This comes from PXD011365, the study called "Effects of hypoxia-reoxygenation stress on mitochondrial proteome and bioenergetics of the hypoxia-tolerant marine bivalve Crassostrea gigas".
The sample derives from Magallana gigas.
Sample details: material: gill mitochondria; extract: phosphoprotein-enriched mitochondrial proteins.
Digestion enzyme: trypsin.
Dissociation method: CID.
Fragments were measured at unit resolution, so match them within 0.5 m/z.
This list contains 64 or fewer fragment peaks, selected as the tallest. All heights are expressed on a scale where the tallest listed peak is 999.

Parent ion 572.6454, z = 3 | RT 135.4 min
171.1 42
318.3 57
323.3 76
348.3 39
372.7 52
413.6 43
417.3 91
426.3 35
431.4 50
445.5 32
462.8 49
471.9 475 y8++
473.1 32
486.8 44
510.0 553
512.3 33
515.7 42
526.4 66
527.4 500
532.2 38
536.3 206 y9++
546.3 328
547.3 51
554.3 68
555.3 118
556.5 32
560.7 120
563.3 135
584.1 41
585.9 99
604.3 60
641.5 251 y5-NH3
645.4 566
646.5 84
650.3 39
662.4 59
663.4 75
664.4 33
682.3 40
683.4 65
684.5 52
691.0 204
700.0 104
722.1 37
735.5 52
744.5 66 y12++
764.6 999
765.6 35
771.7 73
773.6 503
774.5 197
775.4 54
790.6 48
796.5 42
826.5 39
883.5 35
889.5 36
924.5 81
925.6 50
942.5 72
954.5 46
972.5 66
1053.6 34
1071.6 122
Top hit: LDC(cam)EQKNGIIRITR 90%
PTMs: carbamidomethylation on C3
Monoisotopic mass: 1714.9148 Da
Explained intensity: 13%
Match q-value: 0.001
Taxon: Magallana gigas
Precursor neutral mass: 1714.914 Da